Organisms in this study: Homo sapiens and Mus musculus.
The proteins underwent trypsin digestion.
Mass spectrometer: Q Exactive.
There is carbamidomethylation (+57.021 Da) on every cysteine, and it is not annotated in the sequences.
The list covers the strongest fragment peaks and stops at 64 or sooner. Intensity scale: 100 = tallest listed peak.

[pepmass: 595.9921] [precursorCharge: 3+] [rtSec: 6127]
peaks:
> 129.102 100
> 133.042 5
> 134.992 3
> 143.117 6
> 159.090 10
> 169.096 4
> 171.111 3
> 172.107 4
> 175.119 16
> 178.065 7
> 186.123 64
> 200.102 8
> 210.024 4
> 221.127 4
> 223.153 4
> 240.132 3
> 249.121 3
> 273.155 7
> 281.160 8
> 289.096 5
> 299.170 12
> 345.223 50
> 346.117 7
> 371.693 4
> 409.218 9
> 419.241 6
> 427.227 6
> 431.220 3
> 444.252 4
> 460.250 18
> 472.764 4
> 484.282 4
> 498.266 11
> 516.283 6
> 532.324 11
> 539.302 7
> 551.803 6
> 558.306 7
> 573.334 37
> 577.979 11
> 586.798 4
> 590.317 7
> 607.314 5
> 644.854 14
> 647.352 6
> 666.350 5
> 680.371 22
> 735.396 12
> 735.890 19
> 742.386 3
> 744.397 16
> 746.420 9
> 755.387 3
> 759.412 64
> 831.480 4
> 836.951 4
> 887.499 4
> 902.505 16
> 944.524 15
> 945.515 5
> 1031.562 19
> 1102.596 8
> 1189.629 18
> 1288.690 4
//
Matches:
1) [+42.0106]-AGKQAVSASGKWLDGIR (confidence 80%)
2) AGK[+42.0106]QAVSASGKWLDGIR (confidence 15%)
The peaks do not settle the modification site.
From protein: Cytochrome b-c1 complex subunit 7 (UQCRB, P14927)
Residues: 2-18
Protein's organism: Homo sapiens
Neutral mass: 1784.954 Da
Ion assignments (first sequence): 143.117 -> internal AV-CO | 159.090 -> immonium W | 171.111 -> internal AV | 172.107 -> internal QA-CO | 175.119 -> y1+ | 186.123 -> internal GK | 200.102 -> internal QA | 273.155 -> internal SGK | 281.160 -> b3-H2O+ | 299.170 -> b3+ | 345.223 -> y3+ | 371.693 -> y6-NH3++ | 409.218 -> b4-H2O+ | 427.227 -> b4+ | 444.252 -> y7++ | 460.250 -> y4+ | 472.764 -> y8++ | 498.266 -> b5+ | 516.283 -> y9++ | 539.302 -> y15+++ | 551.803 -> y10++ | 558.306 -> y16+++ | 573.334 -> y5+ | 586.798 -> y11-NH3++ | 590.317 -> prec-NH3+++ | 607.314 -> b12++ | 644.854 -> y12++ | 666.350 -> b7-H2O+ | 680.371 -> y13++ | 735.396 -> y14-H2O++ | 735.890 -> y14-NH3++ | 742.386 -> y6-NH3+ | 744.397 -> y14++ | 759.412 -> y6+ | 836.951 -> y16++ | 887.499 -> y7+ | 944.524 -> y8+ | 1031.562 -> y9+ | 1102.596 -> y10+ | 1189.629 -> y11+ | 1288.690 -> y12+